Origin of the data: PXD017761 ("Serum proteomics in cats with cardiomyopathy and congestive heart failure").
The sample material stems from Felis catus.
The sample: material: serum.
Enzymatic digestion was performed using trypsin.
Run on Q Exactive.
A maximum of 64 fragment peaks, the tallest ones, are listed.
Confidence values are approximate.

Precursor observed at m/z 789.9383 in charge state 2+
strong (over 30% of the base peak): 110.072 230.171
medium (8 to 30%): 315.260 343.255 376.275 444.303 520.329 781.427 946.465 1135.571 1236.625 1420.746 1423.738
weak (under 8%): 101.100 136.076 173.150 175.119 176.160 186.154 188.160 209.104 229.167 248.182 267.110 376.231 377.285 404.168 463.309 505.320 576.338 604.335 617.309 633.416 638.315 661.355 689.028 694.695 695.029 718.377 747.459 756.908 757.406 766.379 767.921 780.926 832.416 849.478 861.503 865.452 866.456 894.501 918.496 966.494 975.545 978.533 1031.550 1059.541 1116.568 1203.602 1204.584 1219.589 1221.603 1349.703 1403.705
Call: (+229.16)-ITC(+57.02)GGNNIGSK(+229.16)
Confidence in the match: 0.99
Alternatives: n/a
Calculated mass: 1577.8601 Da | Precursor error: +1.2 ppm | Share of listed intensity explained: 66% | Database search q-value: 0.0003 | Order taken from the database: none
Identified fragments: 230.171: tag ion, 315.260: a1, 343.255: b1, 376.275: y1, 444.303: b2, 463.309: y2, 520.329: y3, 576.338: a3, 604.335: b3, 633.416: y4, 661.355: b4, 718.377: b5, 747.459: y5, 780.926: parent-18^2+, 781.427: parent-17^2+, 832.416: b6, 861.503: y6, 946.465: b7, 975.545: y8, 1031.550: a8, 1059.541: b8, 1116.568: b9, 1135.571: y9, 1203.602: b10, 1219.589: y10-17, 1236.625: y10